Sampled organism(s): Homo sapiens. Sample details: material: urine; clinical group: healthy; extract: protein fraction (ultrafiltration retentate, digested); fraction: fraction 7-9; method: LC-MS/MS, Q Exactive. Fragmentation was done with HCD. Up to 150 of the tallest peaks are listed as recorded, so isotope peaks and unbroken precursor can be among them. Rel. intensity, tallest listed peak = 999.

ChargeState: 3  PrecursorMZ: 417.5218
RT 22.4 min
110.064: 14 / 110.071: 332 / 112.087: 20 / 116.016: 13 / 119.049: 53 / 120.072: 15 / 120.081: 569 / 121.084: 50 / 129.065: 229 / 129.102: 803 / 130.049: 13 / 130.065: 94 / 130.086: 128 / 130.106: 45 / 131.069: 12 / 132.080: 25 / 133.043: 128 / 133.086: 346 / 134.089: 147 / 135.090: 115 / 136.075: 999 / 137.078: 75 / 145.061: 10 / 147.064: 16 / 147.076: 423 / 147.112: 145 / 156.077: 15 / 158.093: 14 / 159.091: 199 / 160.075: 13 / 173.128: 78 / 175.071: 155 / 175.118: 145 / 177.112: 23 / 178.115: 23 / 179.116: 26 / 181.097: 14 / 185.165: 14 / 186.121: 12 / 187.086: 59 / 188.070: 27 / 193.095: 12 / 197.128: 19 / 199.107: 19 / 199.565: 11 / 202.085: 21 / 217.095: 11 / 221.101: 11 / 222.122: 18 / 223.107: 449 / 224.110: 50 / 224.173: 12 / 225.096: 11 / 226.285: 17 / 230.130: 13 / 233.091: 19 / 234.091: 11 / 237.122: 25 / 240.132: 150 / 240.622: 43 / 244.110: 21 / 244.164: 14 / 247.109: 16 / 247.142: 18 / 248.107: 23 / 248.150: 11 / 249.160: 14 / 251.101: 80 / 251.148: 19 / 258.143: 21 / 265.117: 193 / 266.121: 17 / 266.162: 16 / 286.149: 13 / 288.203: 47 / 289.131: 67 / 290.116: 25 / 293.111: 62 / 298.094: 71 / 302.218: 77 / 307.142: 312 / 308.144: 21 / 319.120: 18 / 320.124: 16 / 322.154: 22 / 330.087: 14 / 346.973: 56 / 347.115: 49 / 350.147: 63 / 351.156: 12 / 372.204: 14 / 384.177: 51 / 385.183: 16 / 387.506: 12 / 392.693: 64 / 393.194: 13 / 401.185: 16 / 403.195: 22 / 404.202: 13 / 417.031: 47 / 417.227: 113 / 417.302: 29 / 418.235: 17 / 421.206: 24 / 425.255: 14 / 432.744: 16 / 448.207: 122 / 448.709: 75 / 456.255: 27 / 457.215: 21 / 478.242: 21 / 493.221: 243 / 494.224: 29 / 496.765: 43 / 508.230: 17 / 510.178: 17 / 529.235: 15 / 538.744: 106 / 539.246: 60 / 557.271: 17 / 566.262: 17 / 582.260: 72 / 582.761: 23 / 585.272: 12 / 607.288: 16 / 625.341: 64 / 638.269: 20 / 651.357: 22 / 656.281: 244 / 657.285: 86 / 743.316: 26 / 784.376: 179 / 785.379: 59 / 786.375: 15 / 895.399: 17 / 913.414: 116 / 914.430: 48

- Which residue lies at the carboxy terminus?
  The residue is lysine (K).

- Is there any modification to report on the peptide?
  Yes. Present: carbamidomethylation on C8.

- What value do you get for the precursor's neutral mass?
  The neutral mass is 1249.544 Da, from (m/z − 1.00728) × 3.

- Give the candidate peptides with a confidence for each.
  SSYEKYWC[Carbamidomethyl]K, very strong

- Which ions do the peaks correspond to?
  147.112 y1, 307.142 y2, 493.221 y3, 656.281 y4, 784.376 y5, 392.693 y5^2+, 913.414 y6, 457.215 y6^2+, 538.744 y7^2+, 582.260 y8^2+, 175.071 b2, 129.102 y1-18, 130.086 y1-17, 290.116 y2-17, 638.269 y4-18, 384.177 y5-17^2+, 895.399 y6-18, 448.207 y6-18^2+, 289.131 b5-18^2+, 147.076 a2, 223.107 internal SY-28, 233.091 internal SY-18, 240.132 internal EK-18, 251.101 internal SY, 258.143 internal EK, 265.117 internal YE-28, 293.111 internal YE, 319.120 internal WC[Carbamidomethyl]-28, 322.154 internal YW-28, 347.115 internal WC[Carbamidomethyl], 350.147 internal YW, 403.195 internal YEK-18, 421.206 internal YEK, 478.242 internal KYW, 510.178 internal YWC[Carbamidomethyl], 607.288 internal EKYW, 133.043 Imm-C(cam), 136.075 Imm-Y, 159.091 Imm-W, 137.078 Imm-Y 13C, 224.110 internal SY-28 13C, 266.121 internal YE-28 13C, 308.144 y2 13C, 393.194 y5^2+ 13C, 404.202 internal YEK-18 13C, 448.709 y6-18^2+ 13C, 494.224 y3 13C, 539.246 y7^2+ 13C, 582.761 y8^2+ 13C, 657.285 y4 13C, 785.379 y5 13C, 786.375 y5 13C2

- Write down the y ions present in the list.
  y1, y2, y3, y4, y5, y6, y7 and y8.